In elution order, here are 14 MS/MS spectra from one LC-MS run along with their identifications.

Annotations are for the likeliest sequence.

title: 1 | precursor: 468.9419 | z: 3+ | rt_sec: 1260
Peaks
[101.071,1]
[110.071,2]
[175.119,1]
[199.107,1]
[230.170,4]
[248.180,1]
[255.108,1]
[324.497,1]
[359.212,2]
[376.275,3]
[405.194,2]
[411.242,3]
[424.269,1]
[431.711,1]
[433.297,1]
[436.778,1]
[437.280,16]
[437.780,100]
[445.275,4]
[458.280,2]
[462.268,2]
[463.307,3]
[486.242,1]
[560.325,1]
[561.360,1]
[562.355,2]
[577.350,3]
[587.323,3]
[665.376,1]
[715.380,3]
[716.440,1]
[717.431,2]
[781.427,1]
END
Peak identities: 376.275 -> y1+ +K[TMT6plex]; 463.307 -> y2+ +S; 577.350 -> y3+ +N; 359.212 -> b1+ +[TMT6plex]-E; 458.280 -> b2+ +V; 587.323 -> b3+ +E; 715.380 -> b4+ +Q; 560.325 -> y3-NH3+; 101.071 -> Imm-Q; 230.170 -> cleaved tag
Rank 1: [TMT6plex]-EVEQLNSK[TMT6plex], 90%
Mods: a TMT 6/10/11-plex tag on the N-terminus and a TMT 6/10/11-plex tag on K8
Elemental formula: C55[13C]8H107N13[15N]2O20
Error: +0.9 ppm
Bonds covered: 7 of 7
Precursor neutral mass: 1403.804 Da

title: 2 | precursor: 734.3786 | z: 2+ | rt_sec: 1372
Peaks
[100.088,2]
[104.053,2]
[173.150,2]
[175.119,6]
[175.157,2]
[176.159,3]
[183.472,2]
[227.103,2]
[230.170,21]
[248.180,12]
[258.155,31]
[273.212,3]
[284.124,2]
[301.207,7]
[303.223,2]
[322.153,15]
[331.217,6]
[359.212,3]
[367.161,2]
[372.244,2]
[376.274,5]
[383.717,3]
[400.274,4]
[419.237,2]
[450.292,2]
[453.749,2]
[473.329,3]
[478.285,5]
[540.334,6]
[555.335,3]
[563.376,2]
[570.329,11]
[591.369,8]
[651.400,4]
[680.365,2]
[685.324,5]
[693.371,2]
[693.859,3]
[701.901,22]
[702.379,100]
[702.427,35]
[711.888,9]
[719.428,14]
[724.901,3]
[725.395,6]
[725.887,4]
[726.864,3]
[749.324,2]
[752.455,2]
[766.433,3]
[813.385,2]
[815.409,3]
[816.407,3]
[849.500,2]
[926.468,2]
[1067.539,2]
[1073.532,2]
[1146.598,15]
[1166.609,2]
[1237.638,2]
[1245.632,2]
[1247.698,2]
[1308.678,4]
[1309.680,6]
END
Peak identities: 175.119 -> y1+ +R; 322.153 -> y2+ +M[Oxidation]; 749.324 -> y6+; 331.217 -> b1+ +[TMT6plex]-T; 478.285 -> b2+ +F; 591.369 -> b3+ +I; 719.428 -> b4+ +Q; 1146.598 -> b8+; 258.155 -> y2-CH4SO+; 685.324 -> y6-CH4SO+; 813.385 -> y7-CH4SO+; 926.468 -> y8-CH4SO+; 1073.532 -> y9-CH4SO+; 303.223 -> a1+; 450.292 -> a2+; 563.376 -> a3+; 702.379 -> parent-CH4SO++; 104.053 -> Imm-M; 230.170 -> cleaved tag
Rank 1: [TMT6plex]-TFIQPSQDM[Oxidation]R, 99%
Mods: a TMT 6/10/11-plex tag on the N-terminus and oxidation on M9
Elemental formula: C60[13C]4H103N16[15N]O20S
Error: +2.4 ppm
Bonds covered: 6 of 9
Protein match: Amidophosphoribosyltransferase (purF, A0A6P1ZEC1)
Protein's organism: Oceanidesulfovibrio marinus
Precursor neutral mass: 1466.743 Da

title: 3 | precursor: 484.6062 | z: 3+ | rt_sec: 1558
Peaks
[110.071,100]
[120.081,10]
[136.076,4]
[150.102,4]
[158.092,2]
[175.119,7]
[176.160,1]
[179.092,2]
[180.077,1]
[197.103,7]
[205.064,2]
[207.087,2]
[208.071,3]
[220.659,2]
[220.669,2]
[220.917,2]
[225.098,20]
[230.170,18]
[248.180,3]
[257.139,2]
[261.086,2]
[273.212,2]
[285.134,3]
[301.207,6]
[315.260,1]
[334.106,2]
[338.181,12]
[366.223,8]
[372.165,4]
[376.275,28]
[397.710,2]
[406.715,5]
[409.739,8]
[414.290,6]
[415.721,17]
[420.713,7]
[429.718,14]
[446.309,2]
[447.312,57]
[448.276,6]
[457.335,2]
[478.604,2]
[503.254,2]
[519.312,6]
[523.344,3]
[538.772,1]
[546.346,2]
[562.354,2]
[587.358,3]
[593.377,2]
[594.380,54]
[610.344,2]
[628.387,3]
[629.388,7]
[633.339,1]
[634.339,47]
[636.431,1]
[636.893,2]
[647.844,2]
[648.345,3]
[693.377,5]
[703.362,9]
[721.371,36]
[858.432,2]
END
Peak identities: 376.275 -> y1+ +K[TMT6plex]; 447.312 -> y2+ +A; 594.380 -> y3+ +F; 366.223 -> y4++ +H; 409.739 -> y5++ +S; 301.207 -> b1+ +[TMT6plex]-A; 448.276 -> b2+ +F; 519.312 -> b3+ +A; 634.339 -> b4+ +D; 721.371 -> b5+ +S; 858.432 -> b6+ +H; 429.718 -> b6++; 503.254 -> b7++ +F; 538.772 -> b8++ +A; 703.362 -> b5-H2O+; 420.713 -> b6-H2O++; 273.212 -> a1+; 693.377 -> a5+; 478.604 -> parent-H2O+++; 197.103 -> internal-SH-CO; 207.087 -> internal-SH-H2O; 225.098 -> internal-SH; 257.139 -> internal-HF-CO; 285.134 -> internal-HF; 372.165 -> internal-SHF; 110.071 -> Imm-H; 120.081 -> Imm-F; 230.170 -> cleaved tag
Rank 1: [TMT6plex]-AFADSHFAK[TMT6plex], 99%
Mods: a TMT 6/10/11-plex tag on the N-terminus and a TMT 6/10/11-plex tag on K9
Elemental formula: C62[13C]8H104N14[15N]2O17
Error: -0.5 ppm
Bonds covered: 8 of 8
Protein match: MBL fold metallo-hydrolase (DQK91_14995, A0A6P1ZEC7)
Protein's organism: Oceanidesulfovibrio marinus
Precursor neutral mass: 1450.797 Da

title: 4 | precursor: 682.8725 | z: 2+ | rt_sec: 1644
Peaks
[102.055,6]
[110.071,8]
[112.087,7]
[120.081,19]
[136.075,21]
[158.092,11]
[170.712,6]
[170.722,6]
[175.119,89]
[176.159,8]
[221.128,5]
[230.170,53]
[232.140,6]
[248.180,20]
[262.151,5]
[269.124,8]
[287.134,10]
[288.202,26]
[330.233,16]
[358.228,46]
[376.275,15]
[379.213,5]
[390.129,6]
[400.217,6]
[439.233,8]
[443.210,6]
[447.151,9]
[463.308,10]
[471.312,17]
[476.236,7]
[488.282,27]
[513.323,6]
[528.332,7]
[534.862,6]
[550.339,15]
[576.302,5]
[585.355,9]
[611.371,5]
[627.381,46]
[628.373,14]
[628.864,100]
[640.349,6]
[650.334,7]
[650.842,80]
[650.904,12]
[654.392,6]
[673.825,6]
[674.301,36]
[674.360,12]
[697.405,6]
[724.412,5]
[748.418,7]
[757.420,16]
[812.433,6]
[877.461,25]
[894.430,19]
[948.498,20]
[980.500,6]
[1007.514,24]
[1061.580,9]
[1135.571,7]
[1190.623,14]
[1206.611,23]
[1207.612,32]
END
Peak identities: 175.119 -> y1+ +R; 488.282 -> y4+ +ALE; 894.430 -> y8+; 1007.514 -> y9+ +L; 358.228 -> b1+ +[TMT6plex]-Q; 471.312 -> b2+ +L; 528.332 -> b3+ +G; 585.355 -> b4+ +G; 748.418 -> b5+ +Y; 877.461 -> b6+ +E; 948.498 -> b7+ +A; 1061.580 -> b8+ +L; 1190.623 -> b9+ +E; 158.092 -> y1-NH3+; 287.134 -> y2-NH3+; 400.217 -> y3-NH3+; 330.233 -> a1+; 674.360 -> parent-NH3++; 443.210 -> internal-EALE; 102.055 -> Imm-E; 112.087 -> Imm-R-NH3; 136.075 -> Imm-Y; 230.170 -> cleaved tag
Rank 1: [TMT6plex]-QLGGYEALER, 99%
Mods: a TMT 6/10/11-plex tag on the N-terminus
Elemental formula: C57[13C]4H98N15[15N]O19
Error: +0.4 ppm
Bonds covered: 9 of 9
Protein match: NADH-quinone oxidoreductase subunit F (DQK91_11055, A0A6P1ZG62)
Protein's organism: Oceanidesulfovibrio marinus
Precursor neutral mass: 1363.730 Da

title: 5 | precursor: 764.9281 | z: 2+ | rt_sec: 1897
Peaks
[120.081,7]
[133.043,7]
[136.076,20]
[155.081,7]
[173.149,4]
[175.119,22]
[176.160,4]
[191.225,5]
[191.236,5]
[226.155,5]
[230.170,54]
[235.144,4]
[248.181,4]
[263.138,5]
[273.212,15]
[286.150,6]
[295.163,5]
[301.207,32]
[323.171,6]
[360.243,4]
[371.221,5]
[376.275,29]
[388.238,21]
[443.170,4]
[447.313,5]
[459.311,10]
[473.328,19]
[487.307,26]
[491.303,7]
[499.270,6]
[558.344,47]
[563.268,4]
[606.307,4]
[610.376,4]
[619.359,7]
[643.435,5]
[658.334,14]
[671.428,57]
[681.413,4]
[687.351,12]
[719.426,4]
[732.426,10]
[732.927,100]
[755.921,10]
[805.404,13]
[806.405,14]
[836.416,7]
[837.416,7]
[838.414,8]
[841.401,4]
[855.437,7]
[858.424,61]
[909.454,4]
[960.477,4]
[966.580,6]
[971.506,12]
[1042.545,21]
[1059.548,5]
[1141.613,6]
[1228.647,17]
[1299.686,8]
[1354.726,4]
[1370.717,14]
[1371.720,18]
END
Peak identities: 175.119 -> y1+ +R; 858.424 -> y9+; 971.506 -> y10+ +L; 1141.613 -> y12+ +VA; 1228.647 -> y13+ +S; 301.207 -> b1+ +[TMT6plex]-A; 388.238 -> b2+ +S; 487.307 -> b3+ +V; 558.344 -> b4+ +A; 671.428 -> b5+ +L; 1042.545 -> b9+; 1354.726 -> b13+; 286.150 -> y3-NH3+; 841.401 -> y9-NH3+; 606.307 -> y13-NH3++; 273.212 -> a1+; 360.243 -> a2+; 459.311 -> a3+; 643.435 -> a5+; 755.921 -> parent-H2O++; 155.081 -> internal-PG; 443.170 -> internal-PGGC[Carbamidomethyl]A; 133.043 -> Imm-C(cam); 230.170 -> cleaved tag
Rank 1: [TMT6plex]-ASVALPGGC[Carbamidomethyl]AIGAR, 85%; or [TMT6plex]-AM[Oxidation]DTALAYAK[TMT6plex], 10%
More than one peptide fits the precursor and some of the fragments.
Mods: a TMT 6/10/11-plex tag on the N-terminus and carbamidomethylation on C9
Elemental formula: C62[13C]4H114N19[15N]O19S
Error: +1.4 ppm
Bonds covered: 7 of 13
Precursor neutral mass: 1527.842 Da
Probably mixed in: [TMT6plex]-ANQDFPGVC[Carbamidomethyl]YAGC[Carbamidomethyl]QDK[TMT6plex]/3 at m/z 763.37, with 376.275 -> y1+; 491.303 -> y2+; 619.359 -> y3+; 658.334 -> b4+; 805.404 -> b5+; 836.416 -> y5+

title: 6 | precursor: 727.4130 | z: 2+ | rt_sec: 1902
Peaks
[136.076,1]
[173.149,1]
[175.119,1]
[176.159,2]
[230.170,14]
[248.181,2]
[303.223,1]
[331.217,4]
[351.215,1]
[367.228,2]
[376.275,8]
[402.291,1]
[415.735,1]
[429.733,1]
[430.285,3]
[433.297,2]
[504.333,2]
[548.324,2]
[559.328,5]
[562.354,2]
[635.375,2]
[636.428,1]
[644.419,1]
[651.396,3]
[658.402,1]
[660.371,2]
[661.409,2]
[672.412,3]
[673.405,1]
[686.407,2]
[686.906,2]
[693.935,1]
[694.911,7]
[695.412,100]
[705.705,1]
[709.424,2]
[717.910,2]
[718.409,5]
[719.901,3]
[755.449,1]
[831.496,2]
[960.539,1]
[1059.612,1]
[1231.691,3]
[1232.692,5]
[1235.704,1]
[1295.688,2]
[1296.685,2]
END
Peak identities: 376.275 -> y1+ +K[TMT6plex]; 504.333 -> y2+ +Q; 635.375 -> y3+ +M; 331.217 -> b1+ +[TMT6plex]-T; 430.285 -> b2+ +V; 559.328 -> b3+ +E; 672.412 -> b4+ +L; 831.496 -> y5-CH4SO+; 960.539 -> y6-CH4SO+; 1059.612 -> y7-CH4SO+; 755.449 -> b5-CH4SO+; 303.223 -> a1+; 402.291 -> a2+; 644.419 -> a4+; 695.412 -> parent-CH4SO++; 718.409 -> parent-H2O++; 230.170 -> cleaved tag
Rank 1: [TMT6plex]-TVELM[Oxidation]MQK[TMT6plex], 95%
Mods: a TMT 6/10/11-plex tag on the N-terminus, oxidation on M5 and a TMT 6/10/11-plex tag on K8
Elemental formula: C57[13C]8H114N12[15N]2O18S2
Error: +2.0 ppm
Bonds covered: 7 of 7
Precursor neutral mass: 1452.811 Da

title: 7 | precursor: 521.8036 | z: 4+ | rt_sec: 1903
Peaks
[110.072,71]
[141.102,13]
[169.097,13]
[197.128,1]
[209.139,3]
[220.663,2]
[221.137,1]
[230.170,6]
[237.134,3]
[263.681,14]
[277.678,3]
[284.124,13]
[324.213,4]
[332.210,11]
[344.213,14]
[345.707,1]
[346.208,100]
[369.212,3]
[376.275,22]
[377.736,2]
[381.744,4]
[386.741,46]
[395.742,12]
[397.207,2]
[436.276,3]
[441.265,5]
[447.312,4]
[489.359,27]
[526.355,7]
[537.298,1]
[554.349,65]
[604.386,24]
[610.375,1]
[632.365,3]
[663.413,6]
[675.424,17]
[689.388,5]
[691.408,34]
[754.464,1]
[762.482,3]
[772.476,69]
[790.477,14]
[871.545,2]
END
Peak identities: 376.275 -> y1+ +K[TMT6plex]; 447.312 -> y2+ +A; 610.375 -> y3+ +Y; 344.213 -> b1+ +[TMT6plex]-N; 441.265 -> b2+ +P; 632.365 -> b9++; 689.388 -> b10++ +N; 345.707 -> y4-NH3++; 230.170 -> cleaved tag
Rank 1: [TMT6plex]-NPEVIRPIDNPYAK[TMT6plex], 90%
Mods: a TMT 6/10/11-plex tag on the N-terminus and a TMT 6/10/11-plex tag on K14
Elemental formula: C89[13C]8H156N22[15N]2O26
Error: +1.0 ppm
Bonds covered: 7 of 13
Protein match: Dihydroxy-acid dehydratase (ilvD, A0A6P1ZKK4)
Protein's organism: Oceanidesulfovibrio marinus
Precursor neutral mass: 2083.185 Da
Probably mixed in: [TMT6plex]-NPIHVPADLK[TMT6plex]/3 at m/z 521.32, with 489.359 -> y2+; 554.349 -> b3+; 604.386 -> y3+; 675.424 -> y4+; 691.408 -> b4+; 772.476 -> y5+; 790.477 -> b5+; 871.545 -> y6+

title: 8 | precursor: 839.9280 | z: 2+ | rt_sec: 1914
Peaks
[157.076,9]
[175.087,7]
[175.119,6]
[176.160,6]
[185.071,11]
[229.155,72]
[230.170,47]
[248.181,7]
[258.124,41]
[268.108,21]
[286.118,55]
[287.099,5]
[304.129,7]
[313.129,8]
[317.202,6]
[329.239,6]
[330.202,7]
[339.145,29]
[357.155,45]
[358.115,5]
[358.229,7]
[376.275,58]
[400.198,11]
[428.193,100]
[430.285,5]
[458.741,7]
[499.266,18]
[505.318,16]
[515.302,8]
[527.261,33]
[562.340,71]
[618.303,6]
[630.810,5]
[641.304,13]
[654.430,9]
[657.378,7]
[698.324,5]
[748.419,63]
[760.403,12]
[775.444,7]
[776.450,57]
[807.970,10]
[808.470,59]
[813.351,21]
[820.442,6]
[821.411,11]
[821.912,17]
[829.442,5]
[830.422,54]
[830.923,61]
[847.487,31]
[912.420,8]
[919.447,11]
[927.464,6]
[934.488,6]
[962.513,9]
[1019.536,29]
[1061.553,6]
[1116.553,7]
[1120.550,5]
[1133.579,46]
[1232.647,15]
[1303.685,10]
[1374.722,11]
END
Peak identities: 175.119 -> y1+ +R; 618.303 -> y5+; 919.447 -> y8+ +GLM; 317.202 -> b1+ +[TMT6plex]-S; 430.285 -> b2+ +I; 760.403 -> b5+ +SQD; 1061.553 -> b8+ +GLM; 830.923 -> parent-H2O++; 230.170 -> cleaved tag
Rank 1: [TMT6plex]-SISQDGLMPVC[Carbamidomethyl]SR, 90%
Mods: a TMT 6/10/11-plex tag on the N-terminus and carbamidomethylation on C11
Elemental formula: C66[13C]4H120N19[15N]O23S2
Error: +2.0 ppm
Bonds covered: 5 of 12
Precursor neutral mass: 1677.841 Da

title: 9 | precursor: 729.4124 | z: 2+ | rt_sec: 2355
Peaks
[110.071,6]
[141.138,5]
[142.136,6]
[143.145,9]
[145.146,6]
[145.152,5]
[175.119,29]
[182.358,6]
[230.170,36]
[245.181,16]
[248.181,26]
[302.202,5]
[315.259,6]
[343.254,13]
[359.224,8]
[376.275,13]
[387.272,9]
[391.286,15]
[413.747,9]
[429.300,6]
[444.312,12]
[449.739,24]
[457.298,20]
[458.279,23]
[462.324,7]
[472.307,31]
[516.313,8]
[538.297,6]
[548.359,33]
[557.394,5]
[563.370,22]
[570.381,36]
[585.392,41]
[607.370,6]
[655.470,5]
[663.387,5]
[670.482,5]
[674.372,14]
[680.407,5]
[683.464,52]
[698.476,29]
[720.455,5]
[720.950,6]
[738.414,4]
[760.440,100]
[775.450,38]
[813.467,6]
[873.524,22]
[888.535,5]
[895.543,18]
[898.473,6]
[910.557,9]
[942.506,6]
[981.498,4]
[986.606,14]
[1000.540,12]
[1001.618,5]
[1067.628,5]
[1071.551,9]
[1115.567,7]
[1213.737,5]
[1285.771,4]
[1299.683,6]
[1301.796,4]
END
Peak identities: 175.119 -> y1+ +R; 387.272 -> y3+ +LV; 516.313 -> y4+ +E; 1000.540 -> y9+; 1115.567 -> y10+ +D; 343.254 -> b1+ +[TMT6plex]-L; 458.279 -> b2+ +D; 813.467 -> b6+; 942.506 -> b7+ +E; 1071.551 -> b8+ +E; 315.259 -> a1+; 230.170 -> cleaved tag
Rank 1: [TMT6plex]-LDQGAVEELVR, 90%
Mods: a TMT 6/10/11-plex tag on the N-terminus
Elemental formula: C60[13C]4H109N16[15N]O21
Error: +1.0 ppm
Bonds covered: 6 of 10
Precursor neutral mass: 1456.810 Da

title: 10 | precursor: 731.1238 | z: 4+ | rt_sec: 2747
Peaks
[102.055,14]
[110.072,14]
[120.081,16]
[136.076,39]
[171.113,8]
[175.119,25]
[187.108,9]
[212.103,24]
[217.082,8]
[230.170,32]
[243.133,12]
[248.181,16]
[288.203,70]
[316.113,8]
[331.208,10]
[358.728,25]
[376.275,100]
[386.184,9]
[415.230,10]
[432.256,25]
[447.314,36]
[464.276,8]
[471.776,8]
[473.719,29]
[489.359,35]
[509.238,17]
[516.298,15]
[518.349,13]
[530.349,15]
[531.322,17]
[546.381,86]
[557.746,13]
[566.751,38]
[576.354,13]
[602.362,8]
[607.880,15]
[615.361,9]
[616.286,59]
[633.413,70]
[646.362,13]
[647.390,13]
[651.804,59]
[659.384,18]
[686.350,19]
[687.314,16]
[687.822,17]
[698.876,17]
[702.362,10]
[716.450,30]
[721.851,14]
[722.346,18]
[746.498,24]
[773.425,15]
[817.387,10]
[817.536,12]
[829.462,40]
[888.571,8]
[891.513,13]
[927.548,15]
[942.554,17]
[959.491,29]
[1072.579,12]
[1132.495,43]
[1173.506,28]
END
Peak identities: 175.119 -> y1+ +R; 331.208 -> y3+ +GV; 432.256 -> y4+ +T; 531.322 -> y5+ +V; 602.362 -> y6+ +A; 659.384 -> y7+ +G; 773.425 -> y8+ +N; 959.491 -> y10+ +GE; 1072.579 -> y11+ +L; 516.298 -> b3+ +[TMT6plex]-ANT; 615.361 -> b4+ +V; 829.462 -> b6+ +DV; 942.554 -> b7+ +I; 415.230 -> y4-NH3+; 102.055 -> Imm-E; 136.076 -> Imm-Y; 230.170 -> cleaved tag
Rank 1: [TMT6plex]-ANTVDVIEENGVSEYLGENGAVTGVR, 99%
Mods: a TMT 6/10/11-plex tag on the N-terminus
Elemental formula: C121[13C]4H202N33[15N]O46
Error: +1.5 ppm
Bonds covered: 13 of 25
Precursor neutral mass: 2920.466 Da

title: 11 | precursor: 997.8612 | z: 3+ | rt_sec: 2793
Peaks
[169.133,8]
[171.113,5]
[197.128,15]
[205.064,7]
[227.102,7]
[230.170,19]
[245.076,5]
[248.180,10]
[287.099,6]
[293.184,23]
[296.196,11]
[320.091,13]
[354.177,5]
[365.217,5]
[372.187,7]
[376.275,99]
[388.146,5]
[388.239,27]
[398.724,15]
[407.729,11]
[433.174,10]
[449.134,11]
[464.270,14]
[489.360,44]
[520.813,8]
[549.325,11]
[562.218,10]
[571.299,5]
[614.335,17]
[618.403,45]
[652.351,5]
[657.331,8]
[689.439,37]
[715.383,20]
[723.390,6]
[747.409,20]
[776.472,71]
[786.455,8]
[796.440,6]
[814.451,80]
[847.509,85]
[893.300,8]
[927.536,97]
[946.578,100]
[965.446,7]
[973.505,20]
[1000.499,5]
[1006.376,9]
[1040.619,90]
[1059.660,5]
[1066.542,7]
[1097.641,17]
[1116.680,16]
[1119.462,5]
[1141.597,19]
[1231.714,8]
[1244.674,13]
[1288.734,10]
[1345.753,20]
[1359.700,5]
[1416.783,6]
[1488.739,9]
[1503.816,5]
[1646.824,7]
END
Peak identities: 376.275 -> y1+ +K[TMT6plex]; 489.360 -> y2+ +I; 618.403 -> y3+ +E; 689.439 -> y4+ +A; 776.472 -> y5+ +S; 847.509 -> y6+ +A; 946.578 -> y7+ +V; 1059.660 -> y8+ +I; 1116.680 -> y9+ +G; 1231.714 -> y10+ +D; 1288.734 -> y11+ +G; 1345.753 -> y12+ +G; 1416.783 -> y13+ +A; 1503.816 -> y14+ +S; 388.239 -> b2+ +[TMT6plex]-GT; 614.335 -> b4+ +PE; 715.383 -> b5+ +T; 814.451 -> b6+ +V; 927.536 -> b7+ +I; 1040.619 -> b8+ +L; 1097.641 -> b9+ +G; 1244.674 -> b10+ +M[Oxidation]; 1359.700 -> b11+ +D; 1488.739 -> b12+ +E; 1646.824 -> b14+ +SA; 796.440 -> b6-H2O+; 786.455 -> a6+; 171.113 -> internal-LG; 205.064 -> internal-GM[Oxidation]; 227.102 -> internal-PE; 245.076 -> internal-DE; 287.099 -> internal-GGDG; 320.091 -> internal-GM[Oxidation]D; 433.174 -> internal-LGM[Oxidation]D; 449.134 -> internal-GM[Oxidation]DE; 230.170 -> cleaved tag
Rank 1: [TMT6plex]-GTPETVILGM[Oxidation]DESAGGDGIVASAEIK[TMT6plex], 99%
Mods: a TMT 6/10/11-plex tag on the N-terminus, oxidation on M10 and a TMT 6/10/11-plex tag on K26
Elemental formula: C122[13C]8H217N29[15N]2O46S
Error: +3.1 ppm
Bonds covered: 23 of 25
Precursor neutral mass: 2990.562 Da

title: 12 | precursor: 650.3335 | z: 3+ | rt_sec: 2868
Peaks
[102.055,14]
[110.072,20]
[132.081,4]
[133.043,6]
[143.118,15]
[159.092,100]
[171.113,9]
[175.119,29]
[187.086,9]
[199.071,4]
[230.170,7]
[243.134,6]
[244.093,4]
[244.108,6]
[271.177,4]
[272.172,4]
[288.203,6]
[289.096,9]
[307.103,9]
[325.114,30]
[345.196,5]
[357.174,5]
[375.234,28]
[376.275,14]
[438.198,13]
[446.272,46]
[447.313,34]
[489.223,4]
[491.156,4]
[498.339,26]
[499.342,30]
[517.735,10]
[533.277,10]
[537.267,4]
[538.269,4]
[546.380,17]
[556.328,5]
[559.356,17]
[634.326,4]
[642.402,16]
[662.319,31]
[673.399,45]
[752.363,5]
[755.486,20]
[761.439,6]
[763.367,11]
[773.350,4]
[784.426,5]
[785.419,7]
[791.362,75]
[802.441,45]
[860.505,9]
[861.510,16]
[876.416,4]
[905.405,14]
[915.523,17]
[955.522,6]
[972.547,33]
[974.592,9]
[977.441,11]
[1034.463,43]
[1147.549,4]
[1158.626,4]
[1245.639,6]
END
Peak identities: 175.119 -> y1+ +R; 288.203 -> y2+ +L; 375.234 -> y3+ +S; 446.272 -> y4+ +A; 559.356 -> y5+ +L; 673.399 -> y6+ +N; 802.441 -> y7+ +E; 915.523 -> y8+ +L; 972.547 -> y9+ +G; 1158.626 -> y10+ +W; 345.196 -> b1+ +[TMT6plex]-D; 533.277 -> b3+ +TS; 662.319 -> b4+ +E; 791.362 -> b5+ +E; 977.441 -> b6+ +W; 1034.463 -> b7+ +G; 1147.549 -> b8+ +L; 271.177 -> y2-NH3+; 784.426 -> y7-H2O+; 785.419 -> y7-NH3+; 955.522 -> y9-NH3+; 773.350 -> b5-H2O+; 634.326 -> a4+; 763.367 -> a5+; 143.118 -> internal-GL-CO; 171.113 -> internal-GL; 243.134 -> internal-LE; 244.093 -> internal-EN; 244.108 -> internal-WG; 357.174 -> internal-LEN; 102.055 -> Imm-E; 159.092 -> Imm-W; 230.170 -> cleaved tag
Rank 1: [TMT6plex]-DTSEEWGLENLASLR, 99%
Mods: a TMT 6/10/11-plex tag on the N-terminus
Elemental formula: C81[13C]4H134N21[15N]O30
Error: +2.4 ppm
Bonds covered: 13 of 14
Protein match: Thiamine-phosphate synthase (thiE, A0ABX6NDD4)
Protein's organism: Oceanidesulfovibrio marinus
Precursor neutral mass: 1947.979 Da

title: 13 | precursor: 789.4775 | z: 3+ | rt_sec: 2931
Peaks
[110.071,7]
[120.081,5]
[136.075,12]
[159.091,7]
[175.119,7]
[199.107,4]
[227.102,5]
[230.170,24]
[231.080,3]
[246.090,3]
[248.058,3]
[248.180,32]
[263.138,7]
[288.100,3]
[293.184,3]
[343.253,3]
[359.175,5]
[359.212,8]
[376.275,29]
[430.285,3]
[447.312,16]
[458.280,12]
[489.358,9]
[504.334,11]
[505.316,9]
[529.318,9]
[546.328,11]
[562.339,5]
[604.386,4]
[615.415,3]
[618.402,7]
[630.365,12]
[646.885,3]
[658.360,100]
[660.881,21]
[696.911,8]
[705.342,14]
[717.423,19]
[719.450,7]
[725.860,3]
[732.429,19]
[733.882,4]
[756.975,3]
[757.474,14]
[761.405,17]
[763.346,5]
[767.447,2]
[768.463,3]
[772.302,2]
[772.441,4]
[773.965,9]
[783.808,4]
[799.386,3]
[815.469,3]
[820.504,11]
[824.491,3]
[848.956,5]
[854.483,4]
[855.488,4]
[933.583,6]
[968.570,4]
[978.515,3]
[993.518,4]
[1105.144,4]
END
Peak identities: 376.275 -> y1+ +K[TMT6plex]; 505.316 -> y2+ +E; 618.402 -> y3+ +L; 719.450 -> y4+ +T; 820.504 -> y5+ +T; 933.583 -> y6+ +I; 343.253 -> b1+ +[TMT6plex]-L; 546.328 -> b5++; 660.881 -> b7++ +TQ; 717.423 -> b8++ +I; 773.965 -> b9++ +I; 824.491 -> b10++ +T; 120.081 -> Imm-F; 230.170 -> cleaved tag
Rank 1: [TMT6plex]-LK[TMT6plex]FEDTQIITTLEK[TMT6plex], 99%
Mods: a TMT 6/10/11-plex tag on the N-terminus, a TMT 6/10/11-plex tag on K2 and a TMT 6/10/11-plex tag on K14
Elemental formula: C100[13C]12H187N20[15N]3O31
Error: +1.3 ppm
Bonds covered: 9 of 13
Protein match: Hydrogenase (DQK91_21740, A0A6P1ZBM7)
Protein's organism: Oceanidesulfovibrio marinus
Precursor neutral mass: 2365.411 Da
Probably mixed in: [TMT6plex]-LSEAPSYGM[Oxidation]TILSYDIK[TMT6plex]/3 at m/z 788.09, with 430.285 -> b2+; 489.358 -> y2+; 604.386 -> y3+; 630.365 -> b4+; 767.447 -> y4+; 854.483 -> y5+

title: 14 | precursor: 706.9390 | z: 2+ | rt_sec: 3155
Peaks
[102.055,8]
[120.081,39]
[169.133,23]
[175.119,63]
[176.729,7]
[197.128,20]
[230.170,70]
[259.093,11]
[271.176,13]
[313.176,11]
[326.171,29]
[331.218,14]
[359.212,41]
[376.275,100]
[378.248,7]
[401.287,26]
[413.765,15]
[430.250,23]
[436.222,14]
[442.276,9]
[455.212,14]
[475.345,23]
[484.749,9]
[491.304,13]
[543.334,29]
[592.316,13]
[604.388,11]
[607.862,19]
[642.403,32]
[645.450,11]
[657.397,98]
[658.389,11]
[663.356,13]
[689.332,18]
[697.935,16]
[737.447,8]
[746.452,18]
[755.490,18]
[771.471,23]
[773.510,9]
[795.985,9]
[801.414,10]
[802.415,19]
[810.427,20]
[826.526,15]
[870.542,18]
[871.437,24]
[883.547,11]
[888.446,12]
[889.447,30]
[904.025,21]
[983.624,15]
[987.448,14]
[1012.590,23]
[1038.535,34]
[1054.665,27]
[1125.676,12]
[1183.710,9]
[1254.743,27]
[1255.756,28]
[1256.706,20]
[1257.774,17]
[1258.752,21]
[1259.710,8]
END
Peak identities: 175.119 -> y1+ +R; 401.287 -> y3+ +LI; 658.389 -> y6+ +AGE; 771.471 -> y7+ +L; 870.542 -> y8+ +V; 983.624 -> y9+ +L; 1054.665 -> y10+ +A; 359.212 -> b1+ +[TMT6plex]-E; 430.250 -> b2+ +A; 543.334 -> b3+ +L; 642.403 -> b4+ +V; 755.490 -> b5+ +L; 826.526 -> b6+ +A; 883.547 -> b7+ +G; 1012.590 -> b8+ +E; 1125.676 -> b9+ +L; 271.176 -> y2-NH3+; 331.218 -> a1+; 697.935 -> parent-H2O++; 102.055 -> Imm-E; 230.170 -> cleaved tag
Rank 1: [TMT6plex]-EALVLAGELIR, 99%
Mods: a TMT 6/10/11-plex tag on the N-terminus
Elemental formula: C61[13C]4H114N15[15N]O18
Error: +2.3 ppm
Bonds covered: 10 of 10
Protein match: 1-deoxy-D-xylulose 5-phosphate reductoisomerase (dxr, A0ABX6NEX3)
Protein's organism: Oceanidesulfovibrio marinus
Precursor neutral mass: 1411.863 Da

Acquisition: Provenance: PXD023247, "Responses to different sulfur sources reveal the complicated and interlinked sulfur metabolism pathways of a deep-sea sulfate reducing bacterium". The origin of the sample is Oceanidesulfovibrio marinus. The sample: run type: fraction series; strain: CS1; material: cells. The sample was digested using trypsin. Spectra from Q Exactive Plus, fragmentation method HCD.